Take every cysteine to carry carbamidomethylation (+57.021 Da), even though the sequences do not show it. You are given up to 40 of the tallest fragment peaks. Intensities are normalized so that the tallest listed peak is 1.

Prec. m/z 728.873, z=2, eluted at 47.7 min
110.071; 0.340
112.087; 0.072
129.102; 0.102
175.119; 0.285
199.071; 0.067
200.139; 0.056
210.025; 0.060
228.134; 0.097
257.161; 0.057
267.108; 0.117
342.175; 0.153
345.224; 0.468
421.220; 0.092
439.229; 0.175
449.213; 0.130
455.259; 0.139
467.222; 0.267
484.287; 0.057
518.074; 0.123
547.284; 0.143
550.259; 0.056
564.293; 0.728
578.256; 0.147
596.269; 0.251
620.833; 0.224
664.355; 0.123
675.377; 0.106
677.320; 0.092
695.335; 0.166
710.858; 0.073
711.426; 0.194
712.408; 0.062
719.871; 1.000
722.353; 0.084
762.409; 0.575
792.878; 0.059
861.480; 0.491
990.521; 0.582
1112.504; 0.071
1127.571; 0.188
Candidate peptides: {"ESLHEVSKSDLGR": "secure"}
Elemental formula: C60H101N19O23 | Calculated mass: 1455.7318 Da | Share of listed intensity explained: 81% | Bond coverage: 10 of 12 | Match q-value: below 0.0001 | Source protein: Mitochondrial import inner membrane translocase subunit TIM44 (TIMM44, O43615) | Residues: 131-143 | Neutral mass: 1455.731 Da | Residues whose order the peaks leave open: S9-D10, L11-G12
Fragment annotation: 719.87: prec-H2O++, 564.29: y10++, 990.52: y9+, 762.41: y7+, 861.48: y8+, 345.22: y3+, 110.07: imm(H), 175.12: y1+, 467.22: b4+, 596.27: b5+, 620.83: y11++, 1127.57: y10+, 439.23: a4+, 695.34: b6+, 578.26: b5-H2O+, 547.28: y5+, 449.21: b4-H2O+, 664.36: y12++, 267.11: int(HE), 675.38: y6+, 677.32: b6-H2O+, 112.09: imm(R-NH3), 199.07: b2-H2O+

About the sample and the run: Species in the dataset: Homo sapiens and Mus musculus. The proteins underwent trypsin digestion. Instrument used: Q Exactive.